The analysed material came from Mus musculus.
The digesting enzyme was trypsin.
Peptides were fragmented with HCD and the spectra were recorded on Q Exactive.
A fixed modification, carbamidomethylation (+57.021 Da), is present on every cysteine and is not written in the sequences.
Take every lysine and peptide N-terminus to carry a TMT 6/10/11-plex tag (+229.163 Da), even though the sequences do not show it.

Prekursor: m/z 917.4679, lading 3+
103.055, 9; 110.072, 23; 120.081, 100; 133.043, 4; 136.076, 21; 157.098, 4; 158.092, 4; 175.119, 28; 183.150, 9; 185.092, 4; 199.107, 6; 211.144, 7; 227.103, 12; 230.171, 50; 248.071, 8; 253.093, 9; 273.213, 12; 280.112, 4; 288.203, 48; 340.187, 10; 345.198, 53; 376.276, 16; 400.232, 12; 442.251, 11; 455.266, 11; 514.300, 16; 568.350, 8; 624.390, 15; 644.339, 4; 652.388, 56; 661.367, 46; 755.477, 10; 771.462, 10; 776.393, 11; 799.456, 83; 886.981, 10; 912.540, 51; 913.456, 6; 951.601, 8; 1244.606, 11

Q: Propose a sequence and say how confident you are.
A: DPPLFLISCFSPSFHDFPELR
How sure: high, 99%

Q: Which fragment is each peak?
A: 110.07 -> immonium H | 120.08 -> immonium F | 133.04 -> immonium C(cam) | 157.10 -> internal SP-CO | 158.09 -> y1-NH3 | 175.12 -> y1 | 183.15 -> internal PL-CO | 185.09 -> internal SP | 199.11 -> internal PE-CO | 211.14 -> internal PL | 227.10 -> internal PE | 230.17 -> whole tag | 248.07 -> internal SC | 253.09 -> internal HD | 288.20 -> y2 | 340.19 -> internal PEL | 345.20 -> b1 | 442.25 -> b2 | 455.27 -> internal PPLF | 514.30 -> y4 | 568.35 -> internal PPLFL | 624.39 -> a4 | 644.34 -> y5-NH3 | 652.39 -> b4 | 661.37 -> y5 | 771.46 -> a5 | 776.39 -> y6 | 799.46 -> b5 | 912.54 -> b6 | 913.46 -> y7 | 1244.61 -> y10

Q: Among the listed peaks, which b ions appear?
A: b1, b2, b4, b5 and b6.